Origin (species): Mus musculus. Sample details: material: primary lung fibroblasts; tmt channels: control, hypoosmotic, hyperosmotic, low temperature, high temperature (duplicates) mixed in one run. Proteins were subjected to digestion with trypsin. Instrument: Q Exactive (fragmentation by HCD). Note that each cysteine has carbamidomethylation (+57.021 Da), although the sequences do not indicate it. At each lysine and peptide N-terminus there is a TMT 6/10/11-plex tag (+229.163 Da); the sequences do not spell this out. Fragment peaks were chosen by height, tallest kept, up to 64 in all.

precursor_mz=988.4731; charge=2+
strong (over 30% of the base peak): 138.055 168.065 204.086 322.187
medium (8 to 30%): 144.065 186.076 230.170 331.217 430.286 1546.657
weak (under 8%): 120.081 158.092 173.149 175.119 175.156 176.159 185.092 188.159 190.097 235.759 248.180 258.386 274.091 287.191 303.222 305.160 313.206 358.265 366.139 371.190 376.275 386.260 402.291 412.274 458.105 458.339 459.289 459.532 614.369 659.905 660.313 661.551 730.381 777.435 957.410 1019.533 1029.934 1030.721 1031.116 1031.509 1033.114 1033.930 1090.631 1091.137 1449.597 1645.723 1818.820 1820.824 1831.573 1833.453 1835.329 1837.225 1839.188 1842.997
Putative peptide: TVPSYNQTNSSMDFR
Confidence in the match: 0.99
PTMs: only the fixed ones; Chemical formula: C81[13C]4H131N22[15N]O29S; Calculated mass: 1974.9308 Da; Cleavages seen: 8 of 14; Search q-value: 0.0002; Organism: Mus musculus; Observed mass: 1974.932 Da; Residues the ladder does not order: N6-Q7, T8-D13
Fragment assignments:
ion	m/z
F immonium	120.081
y(1)-NH3	158.092
y(1)	175.119
tag ion	230.170
a(1)	303.222
y(2)-NH3	305.160
y(2)	322.187
b(1)	331.217
a(2)	402.291
b(2)-H2O	412.274
b(2)	430.286
b(4)	614.369
b(5)	777.435
y(8)	957.410
b(7)	1019.533
y(12)	1449.597
y(13)	1546.657
y(14)	1645.723